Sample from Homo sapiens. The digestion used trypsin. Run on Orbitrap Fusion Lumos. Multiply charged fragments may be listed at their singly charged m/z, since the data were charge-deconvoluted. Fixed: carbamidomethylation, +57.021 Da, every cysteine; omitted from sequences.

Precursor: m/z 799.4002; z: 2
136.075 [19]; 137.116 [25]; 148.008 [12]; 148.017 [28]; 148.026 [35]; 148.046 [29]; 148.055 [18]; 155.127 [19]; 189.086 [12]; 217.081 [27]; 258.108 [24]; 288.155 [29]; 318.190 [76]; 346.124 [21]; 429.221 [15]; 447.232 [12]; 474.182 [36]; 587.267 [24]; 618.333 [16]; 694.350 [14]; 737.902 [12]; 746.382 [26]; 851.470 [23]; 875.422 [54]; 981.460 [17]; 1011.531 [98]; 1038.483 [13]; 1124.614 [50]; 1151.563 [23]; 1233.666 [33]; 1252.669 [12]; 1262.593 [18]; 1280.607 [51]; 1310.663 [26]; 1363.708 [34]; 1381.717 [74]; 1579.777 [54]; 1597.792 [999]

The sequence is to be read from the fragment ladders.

The precursor has m/z 799.4002 and charge 2+, which gives a neutral mass of 1596.786 Da.

y series, C-terminal end first, starting from the mass of water plus a proton (19.018):
y1 155.127: +136.109 = K(+8.01)
y2 318.190: +163.063 = Y
y3 447.232: +129.042 = E
y(n) 746.382: +299.150 = a gap consistent with L/I + W
y(n) 875.422: +129.040 = E
y(n) 1011.531: +136.109 = K(+8.01)
y(n) 1124.614: +113.083 = L/I
y(n) 1252.669: +128.055 = Q
y(n) 1381.717: +129.048 = E
End of the y ladder to MH+: 216.08 = a gap consistent with D + T, or E + S

From the N-terminus, the b series, with one proton (1.007) as its origin:
b2 217.081: +216.074 = a gap consistent with D + T, or E + S
b3 346.124: +129.043 = E
b4 474.182: +128.058 = Q
b5 587.267: +113.085 = L/I
b(n) 981.460: +394.193 = a stretch that the mass alone does not identify
b(n) 1038.483: +57.023 = G
b(n) 1151.563: +113.080 = L/I
b(n) 1280.607: +129.044 = E
Mass difference, last b ion to MH+ minus H2O: 299.18 = a gap consistent with L/I + W

Joining the ladders at b 981.460 and y 746.382: 129.04 = E

So far the sequence reads <216.074>EQLK(+8)EEGLEYK(+8), with masses in place of the unread parts. Read L as L or I.

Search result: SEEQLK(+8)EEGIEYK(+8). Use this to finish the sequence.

The gap of 216.074 is SE, calculated 216.075.
The peptide's calculated mass is 1596.785 Da.

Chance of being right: 0.99
Fragment annotation:
- 136.075: imm. Y
- 137.116: y1-H2O
- 155.127: y1
- 189.086: a2
- 217.081: b2
- 318.190: y2
- 346.124: b3
- 429.221: y3-H2O
- 447.232: y3
- 474.182: b4
- 587.267: b5
- 746.382: y6
- 875.422: y7
- 981.460: b8
- 1011.531: y8
- 1038.483: b9
- 1124.614: y9
- 1151.563: b10
- 1252.669: y10
- 1262.593: b11-H2O
- 1280.607: b11
- 1363.708: y11-H2O
- 1381.717: y11
- 1597.792: prec